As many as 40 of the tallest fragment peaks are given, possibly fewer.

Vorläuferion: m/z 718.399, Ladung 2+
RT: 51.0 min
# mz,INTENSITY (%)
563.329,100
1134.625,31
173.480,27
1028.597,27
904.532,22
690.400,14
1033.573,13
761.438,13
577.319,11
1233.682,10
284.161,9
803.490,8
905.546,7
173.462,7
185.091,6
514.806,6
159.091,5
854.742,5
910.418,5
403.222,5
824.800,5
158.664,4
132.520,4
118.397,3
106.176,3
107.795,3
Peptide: TTVTETILSETLK [secure]
Formula: C62H110N14O24 | Theoretical neutral mass: 1434.7817 Da | Intensity explained: 37% | Bond coverage: 7 of 12 | From protein: Pre-rRNA processing protein Esf1 (esf1, B6JWN6) | Location: 653-665 | Taxon: Schizosaccharomyces japonicus
Ions assigned: 1134.625: y(10); 904.532: y(8); 690.400: y(6); 1033.573: y(9); 577.319: y(5); 1233.682: y(11); 284.161: b(3)-H2O; 803.490: y(7); 185.091: b(2)-H2O; 403.222: b(4)

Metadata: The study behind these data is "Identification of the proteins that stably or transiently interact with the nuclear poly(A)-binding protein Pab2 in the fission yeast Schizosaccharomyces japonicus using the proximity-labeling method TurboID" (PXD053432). The sample under study is from Schizosaccharomyces japonicus. Cells lysed in RIPA buffer; biotinylated proteins captured on streptavidin beads, trypsin-digested, desalted on SOLAµ plates; label-free nanoLC-MS/MS (Easy-nLC 1200, 60-min C18 gradient) on Orbitrap Fusion; MaxQuant search. Experimental condition: material: vegetative cells; genotype: Pab2-TurboID fusion; treatment: bait: Pab2-TurboID proximity labeling; extract: streptavidin enrichment of biotinylated proteins. Digestion protease: trypsin. The instrument in this experiment was Orbitrap Fusion; ions were fragmented by HCD.